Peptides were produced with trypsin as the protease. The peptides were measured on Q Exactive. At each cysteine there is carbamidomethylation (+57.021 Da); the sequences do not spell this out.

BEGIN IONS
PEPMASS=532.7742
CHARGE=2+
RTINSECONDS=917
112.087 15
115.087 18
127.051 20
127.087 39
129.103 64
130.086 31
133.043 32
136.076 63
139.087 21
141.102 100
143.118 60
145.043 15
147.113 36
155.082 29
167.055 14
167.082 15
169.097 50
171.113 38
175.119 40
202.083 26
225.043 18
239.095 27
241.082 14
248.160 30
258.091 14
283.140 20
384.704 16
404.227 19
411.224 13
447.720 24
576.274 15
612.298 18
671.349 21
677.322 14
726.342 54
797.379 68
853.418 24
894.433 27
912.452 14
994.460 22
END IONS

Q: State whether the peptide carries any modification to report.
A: No reportable modification.

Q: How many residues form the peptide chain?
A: 10 amino acid residues.

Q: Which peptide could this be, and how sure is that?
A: VAPANSNYTK
Conf.: near certain, 99%
Other contenders: -

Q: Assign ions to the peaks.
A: {"797.379": "y(7)", "129.103": "y(1)-18", "136.076": "imm. Y", "143.118": "a(2)", "726.342": "y(6)", "171.113": "b(2)", "147.113": "y(1)", "130.086": "y(1)-17", "248.160": "y(2)", "894.433": "y(8)", "447.720": "y(8)^2", "283.140": "int(PAN)", "612.298": "y(5)", "411.224": "y(3)"}
Looks chimeric with: CGPCKPGYTGDQTR, charge 3, m/z 532.90; its peaks: y(1) 175.119, y(3) 404.227, y(5) 576.274, y(6) 677.322, y(9) 994.460